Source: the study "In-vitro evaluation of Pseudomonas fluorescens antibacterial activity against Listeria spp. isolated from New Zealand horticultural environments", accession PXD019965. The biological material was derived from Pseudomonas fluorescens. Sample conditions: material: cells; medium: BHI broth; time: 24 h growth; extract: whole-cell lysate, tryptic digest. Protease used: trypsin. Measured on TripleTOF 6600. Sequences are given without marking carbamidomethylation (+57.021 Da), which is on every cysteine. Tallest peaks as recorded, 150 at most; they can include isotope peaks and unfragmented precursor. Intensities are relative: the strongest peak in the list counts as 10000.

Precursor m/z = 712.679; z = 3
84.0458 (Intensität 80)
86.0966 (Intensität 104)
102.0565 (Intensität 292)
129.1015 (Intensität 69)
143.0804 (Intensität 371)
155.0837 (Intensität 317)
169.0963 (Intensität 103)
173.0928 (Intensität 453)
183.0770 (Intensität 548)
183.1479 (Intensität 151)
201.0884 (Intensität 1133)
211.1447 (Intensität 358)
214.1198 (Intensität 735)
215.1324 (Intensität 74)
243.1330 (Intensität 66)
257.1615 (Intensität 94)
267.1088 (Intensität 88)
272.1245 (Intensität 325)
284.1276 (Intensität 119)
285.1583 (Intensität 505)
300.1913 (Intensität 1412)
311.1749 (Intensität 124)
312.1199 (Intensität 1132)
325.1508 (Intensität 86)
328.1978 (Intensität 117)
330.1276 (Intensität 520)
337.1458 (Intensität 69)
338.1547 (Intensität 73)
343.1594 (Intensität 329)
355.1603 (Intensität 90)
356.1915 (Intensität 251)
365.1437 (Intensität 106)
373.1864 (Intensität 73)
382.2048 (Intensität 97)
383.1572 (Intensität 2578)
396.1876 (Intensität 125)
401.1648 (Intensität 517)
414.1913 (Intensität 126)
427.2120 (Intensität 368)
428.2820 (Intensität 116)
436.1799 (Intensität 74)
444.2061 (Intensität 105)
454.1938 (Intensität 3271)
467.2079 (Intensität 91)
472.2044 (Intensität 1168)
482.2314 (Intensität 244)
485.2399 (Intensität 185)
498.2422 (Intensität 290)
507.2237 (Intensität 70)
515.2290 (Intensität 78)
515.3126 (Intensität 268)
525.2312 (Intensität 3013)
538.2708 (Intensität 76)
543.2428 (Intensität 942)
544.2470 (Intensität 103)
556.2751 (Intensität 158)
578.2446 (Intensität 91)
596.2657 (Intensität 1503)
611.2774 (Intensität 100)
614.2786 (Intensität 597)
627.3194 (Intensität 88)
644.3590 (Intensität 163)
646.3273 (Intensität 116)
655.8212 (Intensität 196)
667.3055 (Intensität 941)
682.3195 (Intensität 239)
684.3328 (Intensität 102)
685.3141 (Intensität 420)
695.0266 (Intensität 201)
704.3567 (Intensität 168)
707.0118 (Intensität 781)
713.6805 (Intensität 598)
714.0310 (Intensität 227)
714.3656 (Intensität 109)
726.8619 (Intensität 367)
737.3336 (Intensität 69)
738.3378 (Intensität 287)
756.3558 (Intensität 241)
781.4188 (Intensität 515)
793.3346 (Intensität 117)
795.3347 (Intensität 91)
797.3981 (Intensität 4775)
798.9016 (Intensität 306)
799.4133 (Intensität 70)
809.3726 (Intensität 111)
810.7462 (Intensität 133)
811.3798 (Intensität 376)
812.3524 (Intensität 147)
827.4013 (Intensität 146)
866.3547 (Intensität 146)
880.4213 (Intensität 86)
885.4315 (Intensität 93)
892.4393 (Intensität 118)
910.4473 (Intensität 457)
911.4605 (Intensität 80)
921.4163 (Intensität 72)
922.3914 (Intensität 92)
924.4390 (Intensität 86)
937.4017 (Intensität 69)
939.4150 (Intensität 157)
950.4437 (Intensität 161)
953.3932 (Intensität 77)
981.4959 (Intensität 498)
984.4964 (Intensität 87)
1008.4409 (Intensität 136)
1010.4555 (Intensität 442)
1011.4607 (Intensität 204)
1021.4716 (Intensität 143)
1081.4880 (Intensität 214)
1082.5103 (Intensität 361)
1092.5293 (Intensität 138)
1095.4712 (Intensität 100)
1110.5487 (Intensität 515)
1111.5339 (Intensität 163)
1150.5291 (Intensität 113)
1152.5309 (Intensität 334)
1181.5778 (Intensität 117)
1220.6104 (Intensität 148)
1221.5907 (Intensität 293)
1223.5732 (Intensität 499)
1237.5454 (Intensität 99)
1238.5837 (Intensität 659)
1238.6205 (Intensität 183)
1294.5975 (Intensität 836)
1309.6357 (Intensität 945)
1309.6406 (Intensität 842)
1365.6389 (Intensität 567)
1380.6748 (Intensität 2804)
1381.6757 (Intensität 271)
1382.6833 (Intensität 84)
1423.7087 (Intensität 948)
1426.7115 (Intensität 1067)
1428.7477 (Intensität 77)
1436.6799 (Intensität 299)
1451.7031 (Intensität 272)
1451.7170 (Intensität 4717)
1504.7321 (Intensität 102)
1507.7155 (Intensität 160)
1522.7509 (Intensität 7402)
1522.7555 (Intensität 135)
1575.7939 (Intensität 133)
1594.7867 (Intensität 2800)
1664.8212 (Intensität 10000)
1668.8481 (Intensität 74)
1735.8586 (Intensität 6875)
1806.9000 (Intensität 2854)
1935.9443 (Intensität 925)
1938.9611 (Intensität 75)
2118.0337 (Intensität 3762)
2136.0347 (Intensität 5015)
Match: EAEAAAAAAAAQEAEHESKPLA
Assignment confidence: 0.99
Modifications: none
Chemical formula: C89H142N26O35
Calculated mass: 2135.0131 Da
Bond coverage: 18 of 21
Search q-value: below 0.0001
From protein: Ribonuclease E (rne, A0A5E6MP49)
Species: Pseudomonas fluorescens
Neutral mass: 2135.015 Da
Order not shown by the fragments: E1-A2, P20-A22
Fragment ions: y3 at 300.1913, y4 at 428.2820, y5 at 515.3126, y6 at 644.3590, y7 at 781.4188, y8 at 910.4473, y9 at 981.4959, y10 at 1110.5487, y11 at 1238.5837, y12 at 1309.6406, y13 at 1380.6748, y14 at 1451.7170, y15 at 1522.7509, y16++ at 797.3981, y17 at 1664.8212, y18 at 1735.8586, y19 at 1806.9000, y20 at 1935.9443, b2 at 201.0884, b3 at 330.1276, b4 at 401.1648, b5 at 472.2044, b6 at 543.2428, b7 at 614.2786, b8 at 685.3141, b9 at 756.3558, b10 at 827.4013, y7-H2O++ at 382.2048, y8-H2O at 892.4393, y10-H2O at 1092.5293, y11-H2O at 1220.6104, y11-NH3 at 1221.5907, y12-H2O++ at 646.3273, y13-NH3++ at 682.3195, y15-H2O at 1504.7321, y16-H2O at 1575.7939, b2-H2O at 183.0770, b3-H2O at 312.1199, b4-H2O at 383.1572, b5-H2O at 454.1938, b6-H2O at 525.2312, b7-H2O at 596.2657, b8-H2O at 667.3055, b9-H2O at 738.3378, b10-H2O at 809.3726, b11-H2O at 880.4213, a1 at 102.0565, a2 at 173.0928, a5 at 444.2061, parent-NH3+++ at 707.0118, int. AA at 143.0804, int. PL-CO at 183.1479, int. PL at 211.1447, int. AAA at 214.1198, int. EH at 267.1088, int. AEA at 272.1245, int. AAAA at 285.1583, int. AEAA at 343.1594, immonium E-H2O at 84.0458, immonium L/I at 86.0966, b6 M+1 at 544.2470, y13 M+1 at 1381.6757, y13 M+2 at 1382.6833